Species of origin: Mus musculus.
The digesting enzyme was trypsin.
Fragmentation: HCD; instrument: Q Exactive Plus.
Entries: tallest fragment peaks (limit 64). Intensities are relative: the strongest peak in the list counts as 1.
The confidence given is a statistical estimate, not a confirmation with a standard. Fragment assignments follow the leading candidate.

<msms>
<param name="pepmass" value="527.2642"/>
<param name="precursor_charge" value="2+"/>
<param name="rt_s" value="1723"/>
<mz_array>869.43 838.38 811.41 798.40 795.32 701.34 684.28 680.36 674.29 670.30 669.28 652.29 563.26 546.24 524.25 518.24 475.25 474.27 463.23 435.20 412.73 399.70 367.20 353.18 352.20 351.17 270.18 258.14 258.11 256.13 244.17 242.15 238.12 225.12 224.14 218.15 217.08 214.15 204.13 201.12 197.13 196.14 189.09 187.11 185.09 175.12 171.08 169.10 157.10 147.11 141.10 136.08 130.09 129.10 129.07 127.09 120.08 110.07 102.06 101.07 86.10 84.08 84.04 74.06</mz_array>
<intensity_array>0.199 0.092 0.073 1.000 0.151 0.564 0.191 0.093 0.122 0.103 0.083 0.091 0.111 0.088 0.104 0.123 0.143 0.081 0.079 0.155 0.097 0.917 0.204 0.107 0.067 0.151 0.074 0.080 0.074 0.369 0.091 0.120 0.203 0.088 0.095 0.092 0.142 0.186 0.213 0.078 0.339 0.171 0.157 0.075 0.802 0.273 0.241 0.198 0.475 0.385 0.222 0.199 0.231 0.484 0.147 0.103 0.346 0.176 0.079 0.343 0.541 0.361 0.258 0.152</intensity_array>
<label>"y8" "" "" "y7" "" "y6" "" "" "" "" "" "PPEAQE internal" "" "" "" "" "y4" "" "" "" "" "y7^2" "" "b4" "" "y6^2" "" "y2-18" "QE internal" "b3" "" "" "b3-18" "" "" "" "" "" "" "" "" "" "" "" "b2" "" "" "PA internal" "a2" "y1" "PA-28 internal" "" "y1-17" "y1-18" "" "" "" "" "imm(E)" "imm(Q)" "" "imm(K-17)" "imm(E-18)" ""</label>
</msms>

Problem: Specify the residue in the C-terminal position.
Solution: Lysine, symbol K.

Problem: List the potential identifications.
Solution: SPAPPEAQEK [confident, 99%]

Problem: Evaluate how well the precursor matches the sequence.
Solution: The theoretical value, m/z 527.2642, yields a relative error of 0.0 ppm.